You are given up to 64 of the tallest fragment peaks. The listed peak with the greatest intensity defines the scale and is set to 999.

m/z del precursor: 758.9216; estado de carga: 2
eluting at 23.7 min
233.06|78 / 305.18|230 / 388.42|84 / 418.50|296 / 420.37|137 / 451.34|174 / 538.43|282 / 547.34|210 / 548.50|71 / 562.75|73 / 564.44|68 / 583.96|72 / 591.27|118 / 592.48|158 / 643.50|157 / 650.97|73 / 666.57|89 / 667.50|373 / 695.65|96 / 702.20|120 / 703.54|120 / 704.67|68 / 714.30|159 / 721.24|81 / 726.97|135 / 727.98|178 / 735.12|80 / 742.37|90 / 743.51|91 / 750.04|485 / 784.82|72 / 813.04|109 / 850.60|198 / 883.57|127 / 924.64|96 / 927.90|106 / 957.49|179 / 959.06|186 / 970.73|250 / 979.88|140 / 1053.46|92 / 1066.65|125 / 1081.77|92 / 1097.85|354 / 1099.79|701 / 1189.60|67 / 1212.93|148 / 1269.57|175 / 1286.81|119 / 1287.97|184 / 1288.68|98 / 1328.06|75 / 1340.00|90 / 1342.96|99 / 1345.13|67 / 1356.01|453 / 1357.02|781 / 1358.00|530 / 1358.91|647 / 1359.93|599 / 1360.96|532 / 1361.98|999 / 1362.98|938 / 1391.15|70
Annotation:
y1 +K[+304.2071]	451.34
y2 +S	538.43
y3 +E	667.50
y5 +SE	883.57
y6 +S	970.73
y7 +E	1099.79
b1 +[+304.2071]-L	418.50
b2 +E	547.34
b5 +SSE	850.60
b7 +ES	1066.65
b4-H2O	703.54
p-H2O^2	750.04
b2 13C	548.50
b4-H2O 13C	704.67
What it could be:
1. [+304.2071]-LESSEESK[+304.2071] (confident)
Elemental formula: C52[13C]14H111N11[15N]4O24 | Theoretical neutral mass: 1515.8277 Da | Share of listed intensity explained: 25% | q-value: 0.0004 | Measured neutral mass: 1515.829 Da

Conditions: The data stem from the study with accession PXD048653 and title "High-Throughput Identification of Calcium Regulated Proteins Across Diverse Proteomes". Sampled organism(s): Homo sapiens. HEK293T lysate mixed with EGTA, CaCl2, MgCl2 or both, heated 42-62 °C, soluble fraction collected; reduced, alkylated, SP3 cleanup, LysC/trypsin digestion, TMTpro labelling, fractionation; Orbitrap Eclipse LC-MS/MS. Conditions of this sample: strain: HEK293T; material: cell lysate, soluble fraction after heating; treatment: thermal gradient 42-62 °C (PISA). The peptides result from digestion with trypsin. Acquired on Orbitrap Eclipse with CID. Low-resolution MS/MS; allow 0.5 m/z on fragment masses.